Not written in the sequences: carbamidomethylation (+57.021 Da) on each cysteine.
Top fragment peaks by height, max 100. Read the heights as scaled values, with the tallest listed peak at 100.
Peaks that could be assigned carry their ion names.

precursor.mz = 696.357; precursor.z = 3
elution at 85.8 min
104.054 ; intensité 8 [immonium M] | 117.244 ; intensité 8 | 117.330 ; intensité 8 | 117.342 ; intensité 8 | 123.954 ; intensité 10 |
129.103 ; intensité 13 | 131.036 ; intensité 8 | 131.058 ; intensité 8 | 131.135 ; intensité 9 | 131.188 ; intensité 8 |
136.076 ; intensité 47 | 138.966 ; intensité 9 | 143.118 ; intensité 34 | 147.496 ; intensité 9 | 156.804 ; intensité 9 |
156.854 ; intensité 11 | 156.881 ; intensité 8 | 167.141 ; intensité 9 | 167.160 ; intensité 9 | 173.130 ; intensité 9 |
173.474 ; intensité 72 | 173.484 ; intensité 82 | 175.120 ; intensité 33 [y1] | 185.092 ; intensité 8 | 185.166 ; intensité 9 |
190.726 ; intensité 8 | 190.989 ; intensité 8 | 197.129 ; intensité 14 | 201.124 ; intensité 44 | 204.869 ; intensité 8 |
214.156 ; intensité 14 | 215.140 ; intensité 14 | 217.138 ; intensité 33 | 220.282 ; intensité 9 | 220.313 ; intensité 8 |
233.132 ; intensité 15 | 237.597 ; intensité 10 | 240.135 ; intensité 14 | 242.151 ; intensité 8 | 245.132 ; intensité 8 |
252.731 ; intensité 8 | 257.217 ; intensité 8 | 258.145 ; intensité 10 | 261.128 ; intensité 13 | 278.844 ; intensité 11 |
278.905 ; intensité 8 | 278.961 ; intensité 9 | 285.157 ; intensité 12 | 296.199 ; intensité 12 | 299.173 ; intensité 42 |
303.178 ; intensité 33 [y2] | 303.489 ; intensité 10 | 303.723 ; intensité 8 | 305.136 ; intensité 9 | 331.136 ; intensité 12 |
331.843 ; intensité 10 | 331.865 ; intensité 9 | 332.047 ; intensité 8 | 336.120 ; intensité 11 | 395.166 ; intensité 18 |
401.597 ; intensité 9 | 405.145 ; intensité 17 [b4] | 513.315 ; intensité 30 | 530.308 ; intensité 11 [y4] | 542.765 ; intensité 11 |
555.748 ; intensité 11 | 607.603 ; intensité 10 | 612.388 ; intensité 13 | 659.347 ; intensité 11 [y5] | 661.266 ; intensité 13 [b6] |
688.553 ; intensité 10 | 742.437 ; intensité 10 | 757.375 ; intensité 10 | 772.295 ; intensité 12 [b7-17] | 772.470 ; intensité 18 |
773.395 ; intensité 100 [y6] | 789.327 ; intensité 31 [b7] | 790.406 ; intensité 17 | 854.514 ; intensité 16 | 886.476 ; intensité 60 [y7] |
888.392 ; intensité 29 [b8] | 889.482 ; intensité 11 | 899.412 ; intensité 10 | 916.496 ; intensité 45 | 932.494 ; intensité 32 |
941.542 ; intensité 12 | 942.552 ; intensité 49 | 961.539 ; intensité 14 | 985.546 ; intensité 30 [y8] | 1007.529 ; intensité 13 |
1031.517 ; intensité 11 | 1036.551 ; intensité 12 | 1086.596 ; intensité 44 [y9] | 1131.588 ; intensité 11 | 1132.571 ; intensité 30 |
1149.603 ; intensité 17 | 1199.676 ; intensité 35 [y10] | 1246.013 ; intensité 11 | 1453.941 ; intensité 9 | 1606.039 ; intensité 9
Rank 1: M(ox)GAEQQQVITVLNENLQR (very strong)
Modified residues: oxidation on M1
Elemental formula: C86H147N27O31S
Intensity explained: 26%
Cleavages seen: 12 of 17
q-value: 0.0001
Protein match: Lipoprotein, putative (DVU_1537, Q72BU7)
Neutral mass: 2086.049 Da
Stretches of unproven order: M1-E4, N15-L16
Further peaks fit a co-eluting peptide: YDGLSLEVGPLAR/2 at m/z 695.37, with 336.12 [b3], 513.32 [y5], 612.39 [y6], 854.51 [y8], 941.54 [y9]

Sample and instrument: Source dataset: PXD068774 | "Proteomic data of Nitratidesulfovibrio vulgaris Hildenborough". The sample was sourced from Nitratidesulfovibrio vulgaris str. Hildenborough. The sample: strain: Hildenborough DSM 644; material: whole cell pellet; treatment: no sulfamethoxazole; dose: 0 µM; medium: hydrogen, acetate, sulfate; time: day 31, late stationary phase; extract: tryptic digest of crude extract. The proteins underwent trypsin digestion. Data were collected with HCD fragmentation on Orbitrap Fusion.